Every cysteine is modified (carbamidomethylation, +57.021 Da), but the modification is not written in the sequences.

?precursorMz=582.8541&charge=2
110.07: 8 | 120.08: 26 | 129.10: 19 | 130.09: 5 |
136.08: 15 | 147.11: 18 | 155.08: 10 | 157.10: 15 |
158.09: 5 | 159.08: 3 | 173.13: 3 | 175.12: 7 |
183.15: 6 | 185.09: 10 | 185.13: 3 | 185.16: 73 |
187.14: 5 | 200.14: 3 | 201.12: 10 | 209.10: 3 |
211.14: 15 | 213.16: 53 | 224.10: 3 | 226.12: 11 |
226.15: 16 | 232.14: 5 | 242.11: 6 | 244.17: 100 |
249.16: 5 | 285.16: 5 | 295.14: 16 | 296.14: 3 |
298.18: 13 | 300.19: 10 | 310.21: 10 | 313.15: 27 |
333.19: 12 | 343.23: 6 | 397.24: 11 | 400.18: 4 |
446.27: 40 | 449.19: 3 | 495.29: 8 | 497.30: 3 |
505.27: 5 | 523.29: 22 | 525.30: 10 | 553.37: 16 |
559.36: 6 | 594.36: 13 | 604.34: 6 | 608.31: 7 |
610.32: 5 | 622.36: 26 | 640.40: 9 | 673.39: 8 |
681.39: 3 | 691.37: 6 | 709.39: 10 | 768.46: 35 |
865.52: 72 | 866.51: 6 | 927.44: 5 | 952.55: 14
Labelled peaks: {"y1": 147.11, "y2": 244.17, "y3": 343.23, "y5": 553.37, "y6": 640.40, "y8": 768.46, "y9": 865.52, "y10": 952.55, "b2": 213.16, "b3": 300.19, "b4": 397.24, "b6": 525.30, "b8": 709.39, "y1-H2O": 129.10, "y1-NH3": 130.09, "y2-H2O": 226.15, "b8-H2O": 691.37, "a2": 185.16, "int(PG)": 155.08, "int(SP-CO)": 157.10, "int(AS)": 159.08, "int(LS-CO)": 173.13, "int(PL-CO)": 183.15, "int(SP)": 185.09, "int(LS)": 201.12, "int(PL)": 211.14, "int(SPG-H2O)": 224.10, "int(PGA)": 226.12, "int(SPG)": 242.11, "int(LSP)": 298.18, "int(PLV)": 310.21, "int(SPGA)": 313.15, "int(PGASPL)": 523.29}
First choice: VLSPGASPLVPK
Probability: 0.99
Mods: none
Molecular formula: C54H93N13O15
Theoretical neutral mass: 1163.6914 Da
Matched intensity: 71%
Cleavages seen: 9 of 11
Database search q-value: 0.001
Protein match: Coenzyme A disulfide reductase (TPE_2679, S6A585)
Residues: 111-122
Measured neutral mass: 1163.694 Da
Peptide ends: one end was not made by the enzyme
Residues the ladder does not order: V1-L2, G5-A6

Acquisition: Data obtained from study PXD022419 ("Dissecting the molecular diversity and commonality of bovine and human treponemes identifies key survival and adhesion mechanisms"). Experimental condition: organism: Treponema pedis; material: cell pellet. Digestion protease: trypsin. The data come from Q Exactive.